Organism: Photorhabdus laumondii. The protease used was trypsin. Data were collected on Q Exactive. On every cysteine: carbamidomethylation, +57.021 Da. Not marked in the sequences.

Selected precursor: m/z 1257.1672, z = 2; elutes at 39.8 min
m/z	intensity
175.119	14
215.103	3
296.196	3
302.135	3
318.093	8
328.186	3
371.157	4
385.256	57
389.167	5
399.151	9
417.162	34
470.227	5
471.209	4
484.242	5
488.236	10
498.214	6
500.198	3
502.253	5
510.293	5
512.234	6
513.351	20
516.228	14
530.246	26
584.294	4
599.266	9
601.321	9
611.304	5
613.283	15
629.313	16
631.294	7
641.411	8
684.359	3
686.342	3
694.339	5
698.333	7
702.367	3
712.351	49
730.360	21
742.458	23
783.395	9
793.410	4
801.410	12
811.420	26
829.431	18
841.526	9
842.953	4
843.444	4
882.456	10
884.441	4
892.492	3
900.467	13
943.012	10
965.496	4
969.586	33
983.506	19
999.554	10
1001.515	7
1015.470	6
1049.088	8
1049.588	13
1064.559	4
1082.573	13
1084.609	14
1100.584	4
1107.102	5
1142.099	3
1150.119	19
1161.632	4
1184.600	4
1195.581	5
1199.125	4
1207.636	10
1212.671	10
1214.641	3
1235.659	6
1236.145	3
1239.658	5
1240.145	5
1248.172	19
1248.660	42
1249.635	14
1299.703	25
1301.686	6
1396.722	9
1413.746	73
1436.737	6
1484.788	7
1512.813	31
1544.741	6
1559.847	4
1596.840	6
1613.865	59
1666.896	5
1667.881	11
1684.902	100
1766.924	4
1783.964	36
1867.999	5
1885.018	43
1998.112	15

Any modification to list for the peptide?
Yes, list deamidation on N2.

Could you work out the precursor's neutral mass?
The expression (m/z − 1.00728) × 2 evaluates to 2512.320 Da.

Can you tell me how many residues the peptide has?
It has 23 residues.

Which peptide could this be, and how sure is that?
VN(+0.98)SDVLTVATVNSQDQVTQKPLR
Probability correct: 99%
Alternative assignments: nothing close

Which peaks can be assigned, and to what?
175.119 y1
385.256 y3
513.351 y4
641.411 y5
742.458 y6
841.526 y7
969.586 y8
1084.609 y9
1212.671 y10
1299.703 y11
1413.746 y12
1512.813 y13
1613.865 y14
1684.902 y15
842.953 y15^2
1783.964 y16
892.492 y16^2
1885.018 y17
943.012 y17^2
1998.112 y18
999.554 y18^2
1049.088 y19^2
1150.119 y21^2
1207.636 y22^2
215.103 b2
302.135 b3
417.162 b4
516.228 b5
629.313 b6
730.360 b7
829.431 b8
900.467 b9
1001.515 b10
1100.584 b11
1544.741 b15
1396.722 y12-NH3
1596.840 y14-NH3
1666.896 y15-H2O
1667.881 y15-NH3
1867.999 y17-NH3
1199.125 y22-NH3^2
399.151 b4-H2O
611.304 b6-H2O
712.351 b7-H2O
811.420 b8-H2O
882.456 b9-H2O
983.506 b10-H2O
1082.573 b11-H2O
389.167 a4
488.236 a5
601.321 a6
702.367 a7
1248.660 parent-NH3^2
318.093 internal N(+0.98)SD
328.186 internal DVL
843.444 y15^2 iso1
1049.588 y19^2 iso1